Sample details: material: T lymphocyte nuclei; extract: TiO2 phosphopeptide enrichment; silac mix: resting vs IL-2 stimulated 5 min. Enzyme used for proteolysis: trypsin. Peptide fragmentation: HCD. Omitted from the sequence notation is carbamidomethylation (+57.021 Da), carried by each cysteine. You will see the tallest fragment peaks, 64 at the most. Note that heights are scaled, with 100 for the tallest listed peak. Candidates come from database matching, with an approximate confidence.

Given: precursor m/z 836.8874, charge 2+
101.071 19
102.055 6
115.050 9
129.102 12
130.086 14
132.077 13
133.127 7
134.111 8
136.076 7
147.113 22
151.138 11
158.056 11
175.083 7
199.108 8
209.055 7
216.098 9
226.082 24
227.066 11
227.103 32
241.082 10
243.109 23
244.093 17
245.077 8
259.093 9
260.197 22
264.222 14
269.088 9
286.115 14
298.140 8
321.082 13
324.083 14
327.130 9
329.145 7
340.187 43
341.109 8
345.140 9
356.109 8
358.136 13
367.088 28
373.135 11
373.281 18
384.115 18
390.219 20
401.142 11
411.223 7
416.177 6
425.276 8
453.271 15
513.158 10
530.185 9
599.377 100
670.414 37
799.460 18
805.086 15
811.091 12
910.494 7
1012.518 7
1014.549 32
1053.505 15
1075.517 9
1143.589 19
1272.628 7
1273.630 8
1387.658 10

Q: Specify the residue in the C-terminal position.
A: Lysine, i.e. K.

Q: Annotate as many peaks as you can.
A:
* 101.07 = imm(Q)
* 102.06 = imm(E)
* 129.10 = y1-H2O
* 130.09 = y1-NH3
* 147.11 = y1
* 158.06 = b1
* 199.11 = PE-CO internal
* 216.10 = SQ internal
* 227.07 = DE-H2O internal
* 227.10 = PE internal
* 241.08 = EE-H2O internal
* 244.09 = QD internal
* 245.08 = DE internal
* 259.09 = EE internal
* 260.20 = y2
* 269.09 = b2-NH3
* 286.12 = b2
* 298.14 = EAP internal
* 327.13 = ESQ-H2O internal
* 329.15 = QEA internal
* 340.19 = PEL internal
* 345.14 = ESQ internal
* 373.14 = QDE internal
* 373.28 = y3
* 384.12 = b3-NH3
* 401.14 = b3
* 411.22 = APEL internal
* 416.18 = SQEA internal
* 453.27 = PELL internal
* 513.16 = b4-NH3
* 530.19 = b4
* 599.38 = y5
* 670.41 = y6
* 799.46 = y7
* 910.49 = y8-NH3
* 1014.55 = y9
* 1143.59 = y10
* 1272.63 = y11
* 1273.63 = y11+i
* 1387.66 = y12

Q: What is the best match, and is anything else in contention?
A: (carb)-NQDEESQEAPELLK
Estimated probability: 99%
Alternative assignments: none

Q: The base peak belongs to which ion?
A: It is y5 at m/z 599.377: the last 5 residues (PELLK), charge 1+.

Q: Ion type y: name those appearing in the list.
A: y1, y2, y3, y5, y6, y7, y9, y10, y11 and y12.

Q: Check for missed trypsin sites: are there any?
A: The peptide contains none.

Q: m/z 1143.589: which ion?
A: The ion y10 accounts for m/z 1143.589: the last 10 residues (ESQEAPELLK), charge 1+.